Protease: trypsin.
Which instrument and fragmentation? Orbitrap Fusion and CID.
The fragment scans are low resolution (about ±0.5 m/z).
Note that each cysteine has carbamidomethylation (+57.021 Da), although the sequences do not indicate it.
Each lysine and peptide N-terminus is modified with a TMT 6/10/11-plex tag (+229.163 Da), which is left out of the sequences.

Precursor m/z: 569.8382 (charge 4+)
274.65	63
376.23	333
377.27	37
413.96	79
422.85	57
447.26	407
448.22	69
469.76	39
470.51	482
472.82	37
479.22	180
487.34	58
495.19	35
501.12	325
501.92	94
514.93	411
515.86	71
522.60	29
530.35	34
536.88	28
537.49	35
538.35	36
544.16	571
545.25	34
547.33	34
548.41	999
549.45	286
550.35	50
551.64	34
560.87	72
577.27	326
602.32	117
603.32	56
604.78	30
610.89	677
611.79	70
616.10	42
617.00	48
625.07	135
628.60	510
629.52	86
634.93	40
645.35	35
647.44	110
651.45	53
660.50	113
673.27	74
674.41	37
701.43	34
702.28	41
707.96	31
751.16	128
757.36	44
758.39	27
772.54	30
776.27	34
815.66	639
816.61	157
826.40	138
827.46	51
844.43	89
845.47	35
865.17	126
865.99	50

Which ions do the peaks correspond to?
{"y1": 376.23, "y1 iso1": 377.27, "y2": 447.26, "y2 iso1": 448.22, "b7-H2O^2": 470.51, "b7^2": 479.22, "b8^2": 514.93, "y3-H2O": 530.35, "y3": 548.41, "y3 iso1": 549.45, "y13^3": 602.32, "y7^2": 625.07, "y4": 647.44, "y8^2": 660.50, "b10^2": 751.16, "b5": 757.36, "b11^2": 815.66, "b6-H2O": 826.40, "b6-H2O iso1": 827.46, "b6": 844.43, "b6 iso1": 845.47, "b12^2": 865.17}

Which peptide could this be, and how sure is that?
LEGDLSLADKEVTAK - good, 95%

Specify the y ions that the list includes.
y1, y2, y3, y4, y7, y8 and y13.